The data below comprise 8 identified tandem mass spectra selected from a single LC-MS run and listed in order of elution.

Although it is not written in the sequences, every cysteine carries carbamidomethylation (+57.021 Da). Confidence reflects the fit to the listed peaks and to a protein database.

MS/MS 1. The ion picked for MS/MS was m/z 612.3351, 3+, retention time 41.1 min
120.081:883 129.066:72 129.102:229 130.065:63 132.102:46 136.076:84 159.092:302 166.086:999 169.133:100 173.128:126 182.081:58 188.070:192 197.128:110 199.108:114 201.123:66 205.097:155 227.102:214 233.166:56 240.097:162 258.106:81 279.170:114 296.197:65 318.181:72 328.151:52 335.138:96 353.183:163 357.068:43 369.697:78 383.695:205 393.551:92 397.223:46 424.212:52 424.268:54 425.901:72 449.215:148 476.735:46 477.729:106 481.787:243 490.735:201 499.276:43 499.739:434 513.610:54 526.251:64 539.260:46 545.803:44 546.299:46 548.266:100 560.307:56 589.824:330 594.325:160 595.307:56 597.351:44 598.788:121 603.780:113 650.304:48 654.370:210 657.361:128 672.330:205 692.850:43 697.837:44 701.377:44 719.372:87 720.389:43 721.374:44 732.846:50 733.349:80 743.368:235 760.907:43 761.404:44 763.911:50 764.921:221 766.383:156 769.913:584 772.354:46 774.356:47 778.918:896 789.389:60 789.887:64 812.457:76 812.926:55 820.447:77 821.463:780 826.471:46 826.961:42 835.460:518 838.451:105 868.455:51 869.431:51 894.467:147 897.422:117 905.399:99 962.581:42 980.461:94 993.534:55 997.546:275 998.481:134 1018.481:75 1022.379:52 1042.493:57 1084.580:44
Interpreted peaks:
* 166.086 = y1
* 279.170 = y2
* 560.307 = y5
* 657.361 = y6
* 997.546 = y9
* 499.276 = y9++
* 1084.580 = y10
* 597.351 = b7
* 654.370 = b8
* 838.451 = b10
* 589.824 = b13++
* 778.918 = b17++
* 835.460 = b18++
* 820.447 = b10-H2O
* 769.913 = b17-H2O++
* 129.102 = a2
* 120.081 = Imm-F
Putative peptide: VGGRGLGGPSPSRPPPSLF (99%)
Theoretical neutral mass: 1833.9850 Da; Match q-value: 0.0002; Organism: Homo sapiens

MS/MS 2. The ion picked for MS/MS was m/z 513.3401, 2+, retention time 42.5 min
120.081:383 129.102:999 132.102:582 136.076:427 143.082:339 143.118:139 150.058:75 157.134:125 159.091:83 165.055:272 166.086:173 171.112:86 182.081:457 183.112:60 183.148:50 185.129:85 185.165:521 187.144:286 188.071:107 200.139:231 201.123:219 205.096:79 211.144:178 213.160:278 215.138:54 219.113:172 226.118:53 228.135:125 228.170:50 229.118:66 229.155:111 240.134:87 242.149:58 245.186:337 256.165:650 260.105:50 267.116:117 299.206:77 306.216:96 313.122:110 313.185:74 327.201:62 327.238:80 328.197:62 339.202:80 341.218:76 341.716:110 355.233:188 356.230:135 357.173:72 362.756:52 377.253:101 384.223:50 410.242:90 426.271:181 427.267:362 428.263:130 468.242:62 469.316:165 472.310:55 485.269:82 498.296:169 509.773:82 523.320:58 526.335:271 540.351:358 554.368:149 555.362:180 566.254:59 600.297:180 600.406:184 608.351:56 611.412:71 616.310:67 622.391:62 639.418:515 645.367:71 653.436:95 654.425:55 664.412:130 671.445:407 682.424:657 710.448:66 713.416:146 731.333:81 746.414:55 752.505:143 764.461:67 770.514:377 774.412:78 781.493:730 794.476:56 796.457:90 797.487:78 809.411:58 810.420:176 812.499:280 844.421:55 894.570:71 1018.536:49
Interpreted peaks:
* 132.102 = y1
* 245.186 = y2
* 472.310 = y4
* 600.406 = y5
* 671.445 = y6
* 770.514 = y7
* 143.082 = b2
* 256.165 = b3
* 355.233 = b4
* 426.271 = b5
* 554.368 = b6
* 682.424 = b7
* 341.716 = b7++
* 781.493 = b8
* 894.570 = b9
* 654.425 = y6-NH3
* 664.412 = b7-H2O
* 764.461 = b8-NH3
* 228.170 = a3
* 327.238 = a4
* 299.206 = int VAK
* 328.197 = int AKQ
* 341.218 = int QVL
* 356.230 = int KQV
* 427.267 = int VAKQ
* 469.316 = int KQVL
Putative peptide: AAIVAKQVLL (99%)
Theoretical neutral mass: 1024.6645 Da; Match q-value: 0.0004; Organism: Homo sapiens

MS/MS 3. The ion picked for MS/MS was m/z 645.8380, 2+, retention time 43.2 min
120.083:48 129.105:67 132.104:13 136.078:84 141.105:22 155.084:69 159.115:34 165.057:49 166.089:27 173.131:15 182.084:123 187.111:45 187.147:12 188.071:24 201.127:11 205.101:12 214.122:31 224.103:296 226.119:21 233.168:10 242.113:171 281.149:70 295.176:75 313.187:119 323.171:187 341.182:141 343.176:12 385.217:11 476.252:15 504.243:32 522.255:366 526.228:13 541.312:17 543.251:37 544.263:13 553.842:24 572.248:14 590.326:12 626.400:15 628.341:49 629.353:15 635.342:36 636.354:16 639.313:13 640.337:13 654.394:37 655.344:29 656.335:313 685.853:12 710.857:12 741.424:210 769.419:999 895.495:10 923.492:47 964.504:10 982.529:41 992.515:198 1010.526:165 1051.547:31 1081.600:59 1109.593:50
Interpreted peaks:
* 281.149 = y2
* 522.255 = y5
* 635.342 = y6
* 343.176 = b3
* 543.251 = b5
* 656.335 = b6
* 769.419 = b7
* 385.217 = b7++
* 923.492 = b9
* 1010.526 = b10
* 1109.593 = b11
* 504.243 = y5-H2O
* 526.228 = b5-NH3
* 639.313 = b6-NH3
* 992.515 = b10-H2O
* 628.341 = a6
* 741.424 = a7
* 895.495 = a9
* 982.529 = a10
* 1081.600 = a11
* 224.103 = int PGS-H2O
* 242.113 = int PGS
* 341.182 = int PGSV
* 136.078 = Imm-Y
Putative peptide: DAREAIIPGSVY (99%)
Theoretical neutral mass: 1289.6616 Da; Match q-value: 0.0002; Organism: Homo sapiens

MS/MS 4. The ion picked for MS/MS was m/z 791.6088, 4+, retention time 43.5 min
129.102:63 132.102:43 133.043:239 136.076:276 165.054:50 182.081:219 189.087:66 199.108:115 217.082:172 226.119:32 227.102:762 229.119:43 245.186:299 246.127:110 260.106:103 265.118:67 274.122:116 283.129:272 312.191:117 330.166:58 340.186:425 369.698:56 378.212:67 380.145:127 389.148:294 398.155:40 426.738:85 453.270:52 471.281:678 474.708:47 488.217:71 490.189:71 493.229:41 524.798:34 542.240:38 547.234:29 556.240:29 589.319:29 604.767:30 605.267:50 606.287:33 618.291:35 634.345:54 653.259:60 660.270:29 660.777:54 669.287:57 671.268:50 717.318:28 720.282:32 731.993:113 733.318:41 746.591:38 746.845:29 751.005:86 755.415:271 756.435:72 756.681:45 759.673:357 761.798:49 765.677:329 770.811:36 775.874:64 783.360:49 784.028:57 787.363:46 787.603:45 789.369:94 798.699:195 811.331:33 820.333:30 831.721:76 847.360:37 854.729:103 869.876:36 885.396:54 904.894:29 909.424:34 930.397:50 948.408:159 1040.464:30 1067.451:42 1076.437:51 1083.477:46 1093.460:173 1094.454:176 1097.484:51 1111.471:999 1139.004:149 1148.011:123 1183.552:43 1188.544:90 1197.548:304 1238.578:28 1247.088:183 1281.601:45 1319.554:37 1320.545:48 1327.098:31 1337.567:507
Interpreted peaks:
* 182.081 = y1
* 283.129 = y2
* 398.155 = y3
* 671.268 = y5
* 755.415 = b7
* 378.212 = b7++
* 426.738 = b8++
* 524.798 = b10++
* 589.319 = b11++
* 775.874 = b14++
* 606.287 = b16+++
* 1097.484 = b19++
* 731.993 = b19+++
* 1148.011 = b20++
* 765.677 = b20+++
* 1197.548 = b21++
* 798.699 = b21+++
* 1247.088 = b22++
* 831.721 = b22+++
* 1327.098 = b23++
* 265.118 = y2-H2O
* 380.145 = y3-H2O
* 493.229 = y4-H2O
* 653.259 = y5-H2O
* 369.698 = b7-NH3++
* 1139.004 = b20-H2O++
* 1188.544 = b21-H2O++
* 330.166 = int LDT
* 389.148 = int CLD
* 488.217 = int VCLD
* 133.043 = Imm-C(cam)
* 136.076 = Imm-Y
Putative peptide: SRAKSPQPPVEEEDEHFDDTVVCLDTY (99%)
Theoretical neutral mass: 3162.4088 Da; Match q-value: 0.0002; Organism: Homo sapiens
Probable co-eluting peptide: KTEMQDNTYPEIL, 2+, precursor 791.38. Ions: y1 132.102, y2 245.186, y4 471.281, b5 618.291, y5 634.345, b6 733.318, b7 847.360, b8 948.408, b9 1111.471, b11 1337.567

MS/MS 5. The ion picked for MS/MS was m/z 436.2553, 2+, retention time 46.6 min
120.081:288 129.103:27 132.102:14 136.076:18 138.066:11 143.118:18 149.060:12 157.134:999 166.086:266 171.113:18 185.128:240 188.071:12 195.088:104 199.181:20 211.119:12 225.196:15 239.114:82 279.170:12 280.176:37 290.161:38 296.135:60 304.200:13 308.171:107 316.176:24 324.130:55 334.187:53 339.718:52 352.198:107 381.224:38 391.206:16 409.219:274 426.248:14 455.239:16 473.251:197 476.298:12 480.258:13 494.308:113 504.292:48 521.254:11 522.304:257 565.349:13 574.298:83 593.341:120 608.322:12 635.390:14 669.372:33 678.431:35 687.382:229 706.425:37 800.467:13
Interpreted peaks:
* 166.086 = y1
* 279.170 = y2
* 473.251 = y4
* 574.298 = y5
* 687.382 = y6
* 800.467 = y7
* 185.128 = b2
* 593.341 = b6
* 706.425 = b7
* 455.239 = y4-H2O
* 669.372 = y6-H2O
* 157.134 = a2
* 565.349 = a6
* 678.431 = a7
* 143.118 = int GI-CO
* 171.113 = int GI
* 195.088 = int HG
* 211.119 = int TH-CO
* 239.114 = int TH
* 296.135 = int THG
* 308.171 = int HGI
* 334.187 = int LTH-H2O
* 352.198 = int LTH
* 409.219 = int LTHG
* 120.081 = Imm-F
Putative peptide: AILTHGIF (99%)
Theoretical neutral mass: 870.4963 Da; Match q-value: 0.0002

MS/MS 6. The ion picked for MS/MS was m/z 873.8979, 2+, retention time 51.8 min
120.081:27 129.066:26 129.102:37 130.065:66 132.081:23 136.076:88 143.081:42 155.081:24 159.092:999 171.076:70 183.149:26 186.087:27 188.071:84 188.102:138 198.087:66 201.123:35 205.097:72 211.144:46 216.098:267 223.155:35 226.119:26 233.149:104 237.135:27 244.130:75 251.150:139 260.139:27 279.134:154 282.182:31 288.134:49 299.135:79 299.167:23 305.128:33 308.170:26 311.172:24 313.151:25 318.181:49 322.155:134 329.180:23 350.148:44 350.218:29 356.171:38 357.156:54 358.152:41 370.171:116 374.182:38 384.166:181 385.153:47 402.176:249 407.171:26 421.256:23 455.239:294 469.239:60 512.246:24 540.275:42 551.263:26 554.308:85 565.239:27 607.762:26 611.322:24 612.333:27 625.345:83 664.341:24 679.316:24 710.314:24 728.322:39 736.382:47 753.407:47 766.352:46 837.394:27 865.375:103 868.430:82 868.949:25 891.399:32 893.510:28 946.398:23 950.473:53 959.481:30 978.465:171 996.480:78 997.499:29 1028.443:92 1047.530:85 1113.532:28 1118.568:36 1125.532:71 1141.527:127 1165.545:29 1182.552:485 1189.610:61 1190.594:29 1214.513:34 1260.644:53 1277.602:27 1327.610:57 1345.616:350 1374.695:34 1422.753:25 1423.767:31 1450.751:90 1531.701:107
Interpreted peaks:
* 205.097 = y1
* 318.181 = y2
* 455.239 = y3
* 554.308 = y4
* 625.345 = y5
* 753.407 = y6
* 868.430 = y7
* 1125.532 = y9
* 1182.552 = y10
* 1345.616 = y11
* 1531.701 = y12
* 766.352 = y12++
* 216.098 = b2
* 402.176 = b3
* 565.239 = b4
* 736.382 = y6-NH3
* 1327.610 = y11-H2O
* 198.087 = b2-H2O
* 384.166 = b3-H2O
* 385.153 = b3-NH3
* 188.102 = a2
* 374.182 = a3
* 865.375 = parent-NH3++
* 223.155 = int HL-CO
* 237.135 = int VH
* 251.150 = int HL
* 260.139 = int TW-CO
* 288.134 = int TW
* 308.170 = int AVH
* 322.155 = int WY-CO
* 350.148 = int WY
* 350.218 = int VHL
* 407.171 = int WYG
* 421.256 = int AVHL
* 136.076 = Imm-Y
* 159.092 = Imm-W
Putative peptide: NTWYGEQDQAVHLW (99%)
Theoretical neutral mass: 1745.7798 Da; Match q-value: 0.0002

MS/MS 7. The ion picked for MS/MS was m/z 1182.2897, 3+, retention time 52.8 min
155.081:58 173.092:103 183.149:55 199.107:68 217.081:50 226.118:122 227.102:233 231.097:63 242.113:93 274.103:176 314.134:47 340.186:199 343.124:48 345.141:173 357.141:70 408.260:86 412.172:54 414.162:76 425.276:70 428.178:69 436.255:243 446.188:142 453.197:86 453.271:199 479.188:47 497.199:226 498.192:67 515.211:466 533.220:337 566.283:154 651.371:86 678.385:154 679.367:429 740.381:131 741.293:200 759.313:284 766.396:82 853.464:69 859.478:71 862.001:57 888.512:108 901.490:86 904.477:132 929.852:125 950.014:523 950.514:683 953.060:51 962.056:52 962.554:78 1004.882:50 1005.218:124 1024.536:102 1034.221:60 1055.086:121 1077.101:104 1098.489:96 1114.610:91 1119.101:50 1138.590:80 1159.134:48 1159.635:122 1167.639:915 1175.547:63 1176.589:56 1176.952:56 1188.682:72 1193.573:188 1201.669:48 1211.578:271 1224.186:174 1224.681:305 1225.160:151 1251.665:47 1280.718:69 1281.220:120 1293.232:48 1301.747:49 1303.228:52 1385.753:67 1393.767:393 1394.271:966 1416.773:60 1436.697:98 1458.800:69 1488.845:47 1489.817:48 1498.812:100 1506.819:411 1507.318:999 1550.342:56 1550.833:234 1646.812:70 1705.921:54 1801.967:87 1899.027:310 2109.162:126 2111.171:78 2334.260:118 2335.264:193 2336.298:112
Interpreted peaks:
* 412.172 = y3
* 740.381 = y6
* 853.464 = y7
* 1024.536 = y9
* 1138.590 = y10
* 1251.665 = y11
* 1801.967 = y16
* 901.490 = y16++
* 1899.027 = y17
* 950.014 = y17++
* 2109.162 = y19
* 1055.086 = y19++
* 1119.101 = y21++
* 2334.260 = y22
* 1167.639 = y22++
* 1224.186 = y23++
* 1280.718 = y24++
* 1393.767 = y26++
* 1506.819 = y28++
* 1550.342 = y29++
* 173.092 = b2
* 345.141 = b4
* 446.188 = b5
* 533.220 = b6
* 759.313 = b8
* 1098.489 = b11
* 1211.578 = b12
* 1436.697 = b15
* 1646.812 = b17
* 1159.134 = y22-NH3++
* 155.081 = b2-H2O
* 428.178 = b5-H2O
* 515.211 = b6-H2O
* 741.293 = b8-H2O
* 1193.573 = b12-H2O
* 199.107 = int PE-CO
* 217.081 = int DT
* 226.118 = int PGA
* 227.102 = int PE
* 231.097 = int TE
* 274.103 = int TGD
* 314.134 = int SPE
* 340.186 = int PEL
* 436.255 = int PGAPL
* 453.197 = int PEPE
* 453.271 = int PELL
* 566.283 = int PEPEL
* 679.367 = int PEPELL
* 950.514 = y17++ isotope
* 1159.635 = y22-NH3++ isotope
* 1224.681 = y23++ isotope
* 1281.220 = y24++ isotope
* 1394.271 = y26++ isotope
* 1507.318 = y28++ isotope
* 2335.264 = y22 isotope
Putative peptide: ATGDTSPEPELLPGAPLPPPKEVINGNIKTVTEY (99%)
Theoretical neutral mass: 3543.8348 Da; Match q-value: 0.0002; Organism: Homo sapiens

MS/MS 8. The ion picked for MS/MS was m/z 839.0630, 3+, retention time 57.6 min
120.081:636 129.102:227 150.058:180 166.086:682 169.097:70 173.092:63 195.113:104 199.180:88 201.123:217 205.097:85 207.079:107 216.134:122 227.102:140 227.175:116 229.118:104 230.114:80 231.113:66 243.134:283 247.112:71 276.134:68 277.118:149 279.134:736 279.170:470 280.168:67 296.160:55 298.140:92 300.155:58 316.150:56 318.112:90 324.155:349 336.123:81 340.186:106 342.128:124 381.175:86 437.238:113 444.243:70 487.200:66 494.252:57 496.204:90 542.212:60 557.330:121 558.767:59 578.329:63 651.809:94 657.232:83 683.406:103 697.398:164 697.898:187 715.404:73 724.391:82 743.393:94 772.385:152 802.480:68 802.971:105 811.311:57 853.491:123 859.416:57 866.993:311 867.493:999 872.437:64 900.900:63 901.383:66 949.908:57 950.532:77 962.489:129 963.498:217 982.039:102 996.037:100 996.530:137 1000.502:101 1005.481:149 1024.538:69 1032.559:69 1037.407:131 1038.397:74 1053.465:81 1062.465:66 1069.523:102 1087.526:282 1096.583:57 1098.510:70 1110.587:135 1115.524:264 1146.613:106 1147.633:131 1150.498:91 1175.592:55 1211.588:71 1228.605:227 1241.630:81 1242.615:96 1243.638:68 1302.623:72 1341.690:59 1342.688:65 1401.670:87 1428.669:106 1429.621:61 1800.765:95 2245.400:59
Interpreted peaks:
* 166.086 = y1
* 279.170 = y2
* 715.404 = y6
* 229.118 = b2
* 316.150 = b3
* 444.243 = b4
* 557.330 = b5
* 743.393 = b7
* 872.437 = b8
* 1000.502 = b9
* 1087.526 = b10
* 1800.765 = b17
* 900.900 = b17++
* 1062.465 = b20++
* 697.398 = y6-H2O
* 298.140 = b3-H2O
* 1069.523 = b10-H2O
* 1053.465 = b20-H2O++
* 201.123 = a2
* 300.155 = int IGE
* 324.155 = int PPE
* 340.186 = int PEL
* 342.128 = int PED
* 381.175 = int GPPE
* 437.238 = int PPEL
* 542.212 = int PEDAE
* 657.232 = int PEDAED
* 120.081 = Imm-F
Putative peptide: DLSKIGEEQSPEDAEDGPPELLF (90%); DLSKIGEEQSPEADEDGPPELLF (10%)
The order of two neighbouring residues is in doubt.
Theoretical neutral mass: 2514.1650 Da; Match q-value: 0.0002; Organism: Homo sapiens

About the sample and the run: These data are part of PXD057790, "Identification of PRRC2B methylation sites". Sample organism: Homo sapiens. Experimental condition: strain: HEK 293T; extract: chymotrypsin digest. Protein cleavage by chymotrypsin. The mass spectrometer used was Q Exactive, with HCD as the fragmentation method.